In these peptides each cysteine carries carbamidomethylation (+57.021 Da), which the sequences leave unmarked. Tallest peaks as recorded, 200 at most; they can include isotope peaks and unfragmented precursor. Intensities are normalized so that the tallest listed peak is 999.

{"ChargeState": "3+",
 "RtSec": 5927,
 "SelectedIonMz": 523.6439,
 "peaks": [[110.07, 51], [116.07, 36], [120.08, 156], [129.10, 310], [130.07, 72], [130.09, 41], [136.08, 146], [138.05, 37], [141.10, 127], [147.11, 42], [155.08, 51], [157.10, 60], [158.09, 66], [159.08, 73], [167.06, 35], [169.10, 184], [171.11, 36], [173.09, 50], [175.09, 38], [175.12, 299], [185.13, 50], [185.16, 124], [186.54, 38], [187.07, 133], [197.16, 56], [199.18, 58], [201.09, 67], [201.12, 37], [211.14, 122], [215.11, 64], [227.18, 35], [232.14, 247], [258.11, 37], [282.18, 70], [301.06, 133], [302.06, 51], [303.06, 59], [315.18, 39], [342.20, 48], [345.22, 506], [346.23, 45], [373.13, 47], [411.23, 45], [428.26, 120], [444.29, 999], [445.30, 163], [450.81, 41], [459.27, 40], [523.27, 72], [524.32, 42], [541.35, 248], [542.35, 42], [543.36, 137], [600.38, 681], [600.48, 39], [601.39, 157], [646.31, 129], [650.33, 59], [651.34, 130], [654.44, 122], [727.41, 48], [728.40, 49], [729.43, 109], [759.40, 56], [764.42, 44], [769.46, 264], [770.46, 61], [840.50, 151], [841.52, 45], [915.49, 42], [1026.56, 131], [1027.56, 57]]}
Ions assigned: 175.12 y1 +R, 232.14 y2 +G, 345.22 y3 +L, 444.29 y4 +V, 543.36 y5 +V, 600.38 y6 +G, 729.43 y7 +E, 915.49 y9 +DA, 315.18 b2 +KW, 158.09 b2++, 428.26 b3 +I, 541.35 b4 +L, 654.44 b5 +I, 769.46 b6 +D, 840.50 b7 +A, 1026.56 b9 +EG, 215.11 y2-NH3, 129.10 internal GV-CO, 157.10 internal GV, 159.08 internal DA-CO, 171.11 internal LG, 173.09 internal AE-CO, 187.07 internal DA, 199.18 internal IL-CO, 201.09 internal AE, 227.18 internal IL, 258.11 internal AEG, 342.20 internal LID, 373.13 internal DAEG, 346.23 y3 13C, 445.30 y4 13C, 542.35 b4 13C, 601.39 y6 13C, 770.46 b6 13C, 1027.56 b9 13C
Peptide: KWILIDAEGVVLGR
Confidence: 0.99
Next best: none
Chemical formula: C73H121N19O19; Monoisotopic mass: 1567.9086 Da; Intensity explained: 69%; Cleavages seen: 12 of 13; Species: Paracoccus denitrificans; Measured neutral mass: 1567.910 Da; Stretches of unproven order: K1-W2

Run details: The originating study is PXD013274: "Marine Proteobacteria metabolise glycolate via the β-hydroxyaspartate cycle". The origin of the sample is Paracoccus denitrificans PD1222. Sample details: strain: PD1222; material: cells; time: mid-exponential phase; extract: SDS lysate, tryptic peptides (SP3). Cleavage enzyme: trypsin. Run on Q Exactive.